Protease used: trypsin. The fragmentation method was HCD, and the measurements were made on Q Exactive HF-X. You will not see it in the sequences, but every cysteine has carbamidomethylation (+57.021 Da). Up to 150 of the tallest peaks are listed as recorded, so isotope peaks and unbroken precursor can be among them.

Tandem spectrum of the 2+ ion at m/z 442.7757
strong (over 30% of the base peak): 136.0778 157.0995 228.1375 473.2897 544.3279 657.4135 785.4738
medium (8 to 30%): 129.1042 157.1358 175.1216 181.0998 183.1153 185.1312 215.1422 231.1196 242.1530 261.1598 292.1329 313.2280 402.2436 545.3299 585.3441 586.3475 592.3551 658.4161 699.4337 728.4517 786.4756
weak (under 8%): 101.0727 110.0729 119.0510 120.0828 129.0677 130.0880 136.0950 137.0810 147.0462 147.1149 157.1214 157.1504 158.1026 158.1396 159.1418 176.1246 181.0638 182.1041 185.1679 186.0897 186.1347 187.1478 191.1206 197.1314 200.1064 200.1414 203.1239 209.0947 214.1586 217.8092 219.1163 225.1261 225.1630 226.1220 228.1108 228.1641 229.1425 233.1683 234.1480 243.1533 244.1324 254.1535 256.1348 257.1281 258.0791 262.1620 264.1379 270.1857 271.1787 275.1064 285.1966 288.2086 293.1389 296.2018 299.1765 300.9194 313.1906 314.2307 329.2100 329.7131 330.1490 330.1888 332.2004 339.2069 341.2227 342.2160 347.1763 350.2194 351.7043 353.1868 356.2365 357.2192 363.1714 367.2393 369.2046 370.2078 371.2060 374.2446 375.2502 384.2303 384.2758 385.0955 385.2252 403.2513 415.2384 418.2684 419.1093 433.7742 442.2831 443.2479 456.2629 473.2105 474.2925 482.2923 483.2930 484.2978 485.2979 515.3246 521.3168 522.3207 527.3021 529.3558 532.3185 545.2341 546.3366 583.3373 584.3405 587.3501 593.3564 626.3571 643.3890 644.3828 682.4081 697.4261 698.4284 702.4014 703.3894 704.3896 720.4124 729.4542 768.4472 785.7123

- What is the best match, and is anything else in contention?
  VGALAANIR (0.99)

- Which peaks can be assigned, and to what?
  internal GA-CO 101.07, internal GA 129.07, a2 129.10, b2 157.10, internal AL-CO 157.14, internal AL-CO 13C 158.14, internal AL-CO 13C2 159.14, y1 175.12, y1 13C 176.12, internal AL 185.13, internal AN 186.09, internal AL 13C 186.13, a3 200.14, b3 228.14, b3 13C 229.14, internal GAL 242.15, internal AAN 257.13, y2-NH3 271.18, y2 288.21, internal ANI 299.18, internal GALA 313.19, a4 313.23, a4 13C 314.23, y6++ 329.21, y6++ 13C 329.71, b4 341.22, y3-NH3 385.23, precursor-H2O++ 433.77, y4-NH3 456.26, y4 473.29, y4 13C 474.29, y5-NH3 527.30, y5 544.33, y5 13C 545.33, y5 13C2 546.34, y6 657.41, y6 13C 658.42, y7 728.45, y7 13C 729.45, y8-NH3 768.45, y8 785.47, y8 13C 786.48
Apparently also in the isolation window: YQAFLNK, 2+, precursor 442.25. Ions: y1 147.11, y2 261.16, b2 292.13, b3 363.17, y3 374.24, y4 521.32, y5 592.36, y6 720.41